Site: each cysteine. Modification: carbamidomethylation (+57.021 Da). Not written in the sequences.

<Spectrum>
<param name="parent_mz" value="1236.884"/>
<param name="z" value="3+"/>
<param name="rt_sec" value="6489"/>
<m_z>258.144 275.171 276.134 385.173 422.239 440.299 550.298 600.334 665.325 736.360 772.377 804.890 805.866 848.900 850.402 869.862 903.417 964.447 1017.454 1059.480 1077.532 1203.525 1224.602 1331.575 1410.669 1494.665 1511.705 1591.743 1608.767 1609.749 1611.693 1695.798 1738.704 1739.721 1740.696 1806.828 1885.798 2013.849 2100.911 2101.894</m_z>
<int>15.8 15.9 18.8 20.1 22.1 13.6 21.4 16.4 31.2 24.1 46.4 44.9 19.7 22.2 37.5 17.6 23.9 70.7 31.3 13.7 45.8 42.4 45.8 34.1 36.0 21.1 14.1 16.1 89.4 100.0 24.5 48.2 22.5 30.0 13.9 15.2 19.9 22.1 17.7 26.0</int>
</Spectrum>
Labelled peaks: y_2 +QK at 275.171; y_3 +F at 422.239; y_4 +Q at 550.298; y_5 +D at 665.325; y_6 +A at 736.360; y_7 +N at 850.402; y_8 +N at 964.447; y_9 +L at 1077.532; y_10 +F at 1224.602; y_12 +GE at 1410.669; y_13 +T at 1511.705; y_14 +P at 1608.767; y_14^2 at 804.890; y_15 +S at 1695.798; b_4 at 440.299; b_5 +C at 600.334; b_7 +GD at 772.377; b_8 +M at 903.417; b_9 +N at 1017.454; b_11 +GE at 1203.525; b_12 +Q at 1331.575; b_13 +Y at 1494.665; b_15 +DE at 1738.704; b_15^2 at 869.862; b_16 +F at 1885.798; b_17 +Q at 2013.849; y_2-NH3 at 258.144; y_14-NH3 at 1591.743; y_16-NH3 at 1806.828; int(FQ) at 276.134; int(PTGE) at 385.173; b_15 M+1 at 1739.721
Interpretation: LRGLCGDMNGEQYDEFQSPTGEFLNNADQFQK
Match probability: 99%
Runners-up: none found
Theoretical neutral mass: 3707.6257 Da
Bonds covered: 23 of 31
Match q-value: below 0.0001
From protein: Vitellogenin (NEMVEDRAFT_v1g205229, A7S177)
Position in protein: 1451-1482

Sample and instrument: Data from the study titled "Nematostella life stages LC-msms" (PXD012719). Organism of origin: Nematostella vectensis. Peptides were produced with trypsin as the protease. The spectra come from Q Exactive, and fragmentation was by HCD.